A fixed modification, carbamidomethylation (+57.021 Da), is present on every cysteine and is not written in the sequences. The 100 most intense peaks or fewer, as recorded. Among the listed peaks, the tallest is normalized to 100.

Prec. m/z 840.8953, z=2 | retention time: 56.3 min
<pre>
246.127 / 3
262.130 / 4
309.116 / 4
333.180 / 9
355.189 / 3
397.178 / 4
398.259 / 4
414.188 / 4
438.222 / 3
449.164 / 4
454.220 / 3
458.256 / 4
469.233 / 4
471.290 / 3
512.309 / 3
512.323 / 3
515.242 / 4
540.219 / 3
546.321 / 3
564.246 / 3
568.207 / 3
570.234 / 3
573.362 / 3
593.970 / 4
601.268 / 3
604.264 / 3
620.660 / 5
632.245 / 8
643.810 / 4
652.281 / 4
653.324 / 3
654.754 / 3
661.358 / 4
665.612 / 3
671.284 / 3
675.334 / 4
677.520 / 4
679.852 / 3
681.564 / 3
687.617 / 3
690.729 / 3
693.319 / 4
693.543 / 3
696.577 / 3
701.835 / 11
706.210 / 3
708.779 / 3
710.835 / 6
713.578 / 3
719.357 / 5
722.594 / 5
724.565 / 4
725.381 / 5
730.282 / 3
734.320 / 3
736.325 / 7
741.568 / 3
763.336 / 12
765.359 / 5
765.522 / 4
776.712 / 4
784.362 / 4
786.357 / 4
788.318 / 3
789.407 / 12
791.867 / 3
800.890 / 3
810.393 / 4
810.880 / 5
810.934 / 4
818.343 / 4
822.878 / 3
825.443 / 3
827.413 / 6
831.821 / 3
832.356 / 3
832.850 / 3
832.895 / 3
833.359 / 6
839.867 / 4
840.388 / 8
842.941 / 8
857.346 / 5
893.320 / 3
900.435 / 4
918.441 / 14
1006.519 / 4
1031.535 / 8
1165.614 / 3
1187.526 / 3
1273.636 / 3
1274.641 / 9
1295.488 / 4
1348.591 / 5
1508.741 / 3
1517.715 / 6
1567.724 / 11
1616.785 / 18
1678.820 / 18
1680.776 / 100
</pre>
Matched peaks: y(3) at 333.180 | b(5)-H2O at 632.245 | y(12)-H2O++ at 701.835 | y(12)++ at 710.835 | b(6) at 763.336 | y(13)++ at 784.362 | y(7) at 789.407 | y(8)-H2O at 900.435 | y(8) at 918.441 | y(9) at 1031.535 | y(11) at 1273.636 | b(11) at 1348.591 | y(13) at 1567.724 | parent at 1680.776
Assignment: LM(ox)M(ox)NQLEEDLVSAR
Match confidence: 0.99
Calculated monoisotopic mass: 1679.7859 Da
Precursor error: -5.8 ppm
Intensity explained: 37%
Cleavages seen: 7 of 13
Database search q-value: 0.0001
Source protein: Citron Rho-interacting kinase (CIT, A0A3Q1N4A7)
Location: 566-579
Taxon: Bos taurus
Order not shown by the fragments: N4-Q5, E8-V11, S12-R14

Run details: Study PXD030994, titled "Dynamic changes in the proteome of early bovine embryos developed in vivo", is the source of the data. Sample origin: Bos taurus. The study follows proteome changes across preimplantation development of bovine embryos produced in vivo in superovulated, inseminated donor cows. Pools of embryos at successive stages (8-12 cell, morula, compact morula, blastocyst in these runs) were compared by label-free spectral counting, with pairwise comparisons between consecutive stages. Conditions of this sample: strain: Holstein (donor dams); material: pooled embryos; setting: developed in vivo; time: blastocyst. Enzyme used for proteolysis: trypsin. Measured on timsTOF Pro.